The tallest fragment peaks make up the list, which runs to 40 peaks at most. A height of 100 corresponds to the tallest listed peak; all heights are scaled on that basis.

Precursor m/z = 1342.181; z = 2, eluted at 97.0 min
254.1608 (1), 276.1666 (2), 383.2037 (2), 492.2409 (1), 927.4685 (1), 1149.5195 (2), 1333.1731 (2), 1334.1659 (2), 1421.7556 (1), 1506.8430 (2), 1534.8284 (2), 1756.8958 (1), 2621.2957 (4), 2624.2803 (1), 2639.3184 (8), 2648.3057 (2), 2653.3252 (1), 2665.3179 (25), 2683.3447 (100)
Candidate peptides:
1. RPEPQAFTPGLLNLPSWASESETR | very likely, 90%
Modified residues: none
Monoisotopic mass: 2682.3402 Da
Share of listed intensity explained: 73%
Bonds covered: 7 of 23
Order not shown by the fragments: R1-P2, P4-T8, P9-N13, P15-E20, S21-E22, T23-R24
Fragment matches:
254.1608: b2
276.1666: y2
383.2037: b3
492.2409: y4
927.4685: b8
1149.5195: y10
1333.1731: prec-H2O^2
1421.7556: b13
1506.8430: a14
1534.8284: b14
1756.8958: y16
2683.3447: prec

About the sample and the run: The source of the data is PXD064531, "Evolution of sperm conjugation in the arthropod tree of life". Experimental condition: organism: Cuerna striata; material: spermatostyles (pooled from several males); extract: SDS-PAGE gel slice, in-gel tryptic digest; fraction: gel slice 2. Digestion: trypsin. Instrument: Orbitrap Fusion Lumos.